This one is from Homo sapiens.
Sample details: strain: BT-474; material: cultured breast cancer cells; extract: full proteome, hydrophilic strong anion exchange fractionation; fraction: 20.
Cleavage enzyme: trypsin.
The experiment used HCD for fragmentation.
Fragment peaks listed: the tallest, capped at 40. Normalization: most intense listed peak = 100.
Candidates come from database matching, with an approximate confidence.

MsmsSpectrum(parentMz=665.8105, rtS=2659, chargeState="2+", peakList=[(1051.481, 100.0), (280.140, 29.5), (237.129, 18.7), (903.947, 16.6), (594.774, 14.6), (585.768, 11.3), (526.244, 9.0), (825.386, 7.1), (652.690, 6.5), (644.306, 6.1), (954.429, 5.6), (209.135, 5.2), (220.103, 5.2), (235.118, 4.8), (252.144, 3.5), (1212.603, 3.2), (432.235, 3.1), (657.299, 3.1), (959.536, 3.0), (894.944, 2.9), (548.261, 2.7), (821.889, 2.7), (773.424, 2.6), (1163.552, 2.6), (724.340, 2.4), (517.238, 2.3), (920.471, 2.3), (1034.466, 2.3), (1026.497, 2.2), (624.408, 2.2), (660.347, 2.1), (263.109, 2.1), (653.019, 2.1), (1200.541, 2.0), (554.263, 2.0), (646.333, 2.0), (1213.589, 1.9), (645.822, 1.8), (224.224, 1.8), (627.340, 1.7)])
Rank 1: (carb)-VHPETYEWAR
Posterior probability: 0.99
Theoretical neutral mass: 1329.6102 Da
Error: -2.8 ppm
Intensity explained: 65%
Backbone bonds with an ion: 6 of 9
Taxon: Homo sapiens
Observed mass: 1329.606 Da
Assigned peaks: int(HP) 235.118, a2 252.144, b2 280.140, y3 432.235, y8-18^2+ 517.238, y8^2+ 526.244, y9-18^2+ 585.768, y9^2+ 594.774, precursor-17^2+ 657.299, y5 724.340, y6 825.386, y7 954.429, y8 1051.481